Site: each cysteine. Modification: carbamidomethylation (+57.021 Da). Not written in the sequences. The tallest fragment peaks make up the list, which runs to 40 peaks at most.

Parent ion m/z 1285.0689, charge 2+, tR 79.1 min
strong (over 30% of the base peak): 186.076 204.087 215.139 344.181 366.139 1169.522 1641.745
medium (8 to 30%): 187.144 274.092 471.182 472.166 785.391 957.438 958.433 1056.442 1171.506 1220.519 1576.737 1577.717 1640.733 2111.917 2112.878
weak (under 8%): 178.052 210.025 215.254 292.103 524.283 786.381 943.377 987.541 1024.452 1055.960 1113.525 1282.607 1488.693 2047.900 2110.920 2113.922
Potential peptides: {"TLEIPGN[Deamidated]SDPN[Deamidated]M[Oxidation]IPDGDFNSYVR": "about even", "TLEIPGNSDPN[Deamidated]M[Oxidation]IPDGDFNSYVR with an M+1 precursor": "less likely", "TLEIPGN[Deamidated]SDPNM[Oxidation]IPDGDFNSYVR with an M+1 precursor": "less likely"}
The 1 Da shift has two readings: isotope or deamidation.
Fragment matches for the leading candidate: 524.283 (y_4), 785.391 (y_6), 957.438 (y_8), 1169.522 (y_10), 1282.607 (y_11), 2112.878 (y_19), 215.139 (b_2), 344.181 (b_3), 1577.717 (y_14-CH4SO), 187.144 (a_2), 472.166 (internal-PGN[Deamidated]SD)

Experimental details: The sample was obtained from Homo sapiens. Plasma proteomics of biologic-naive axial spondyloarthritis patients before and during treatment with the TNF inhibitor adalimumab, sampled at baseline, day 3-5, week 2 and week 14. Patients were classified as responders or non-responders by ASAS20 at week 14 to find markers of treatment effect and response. The proteins had been digested by trypsin. Tandem mass spectra were obtained on Q Exactive HF.